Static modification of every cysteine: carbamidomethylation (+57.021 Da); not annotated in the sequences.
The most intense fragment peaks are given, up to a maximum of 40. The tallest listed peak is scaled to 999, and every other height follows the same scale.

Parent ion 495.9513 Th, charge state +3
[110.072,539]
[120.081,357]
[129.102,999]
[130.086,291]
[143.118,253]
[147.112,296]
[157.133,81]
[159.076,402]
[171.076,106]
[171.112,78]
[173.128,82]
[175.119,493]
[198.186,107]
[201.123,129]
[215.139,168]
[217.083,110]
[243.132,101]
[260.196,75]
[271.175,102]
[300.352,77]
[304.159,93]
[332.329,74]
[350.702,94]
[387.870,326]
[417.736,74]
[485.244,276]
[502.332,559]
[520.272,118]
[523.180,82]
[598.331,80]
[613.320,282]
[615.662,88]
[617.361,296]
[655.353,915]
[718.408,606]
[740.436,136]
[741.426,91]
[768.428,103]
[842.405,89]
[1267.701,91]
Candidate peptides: {"QRAELGITDTLIR": "firm"}
Modified residues: none
Calculated monoisotopic mass: 1484.8311 Da
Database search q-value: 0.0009
Neutral mass: 1484.832 Da
Order not fixed by the main ion series: Q1-E4, T10-I12
Peak annotations: y1 175.119; y4 502.332; y5 617.361; y6 718.408; b4 485.244; b5 598.331; b6 655.353; b7 768.428; y2-NH3 271.175; y6-H2O 2+ 350.702; a7 740.436

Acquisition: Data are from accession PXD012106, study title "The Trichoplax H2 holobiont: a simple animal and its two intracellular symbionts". Sample origin: Trichoplax sp. H2. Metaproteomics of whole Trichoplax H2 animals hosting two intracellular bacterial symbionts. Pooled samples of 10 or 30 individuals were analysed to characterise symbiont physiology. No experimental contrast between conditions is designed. Sample details: material: whole animals. Digestion enzyme: trypsin. MS/MS on Q Exactive, fragmentation by HCD.